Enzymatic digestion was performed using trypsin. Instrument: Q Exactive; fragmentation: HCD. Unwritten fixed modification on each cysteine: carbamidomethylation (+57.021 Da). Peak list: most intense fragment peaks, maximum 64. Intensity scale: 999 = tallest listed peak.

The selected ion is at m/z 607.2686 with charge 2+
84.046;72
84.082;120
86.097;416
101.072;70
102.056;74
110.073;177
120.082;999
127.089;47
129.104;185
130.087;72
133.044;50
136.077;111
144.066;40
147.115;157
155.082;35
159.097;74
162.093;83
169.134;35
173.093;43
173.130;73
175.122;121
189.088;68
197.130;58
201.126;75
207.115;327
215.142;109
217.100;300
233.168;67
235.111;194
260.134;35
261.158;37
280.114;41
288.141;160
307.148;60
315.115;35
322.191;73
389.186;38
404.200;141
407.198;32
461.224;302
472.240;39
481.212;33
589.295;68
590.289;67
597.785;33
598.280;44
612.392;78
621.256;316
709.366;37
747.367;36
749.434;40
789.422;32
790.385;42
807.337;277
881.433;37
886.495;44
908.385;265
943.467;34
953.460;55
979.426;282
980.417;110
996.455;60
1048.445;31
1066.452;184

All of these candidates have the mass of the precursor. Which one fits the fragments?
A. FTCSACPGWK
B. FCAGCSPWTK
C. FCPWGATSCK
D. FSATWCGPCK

Choice D, FSATWCGPCK. In terms of matched b and y ions, the counts are 2 for A, 2 for B, 3 for C and 11 for D.

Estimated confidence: secure
Explained peaks: 84.08 [Imm-K-NH3]; 120.08 [Imm-F]; 127.09 [GP-CO internal]; 129.10 [y1-H2O]; 130.09 [y1-NH3]; 133.04 [Imm-C(cam)]; 147.12 [y1]; 155.08 [GP internal]; 173.09 [AT internal]; 207.12 [a2]; 217.10 [b2-H2O]; 235.11 [b2]; 288.14 [b3-H2O]; 307.15 [y2]; 315.12 [CGP internal]; 389.19 [b4-H2O]; 404.20 [y3]; 407.20 [b4]; 461.22 [y4]; 481.21 [y8-H2O++]; 621.26 [y5]; 807.34 [y6]; 908.39 [y7]; 979.43 [y8]; 1048.45 [y9-H2O]; 1066.45 [y9]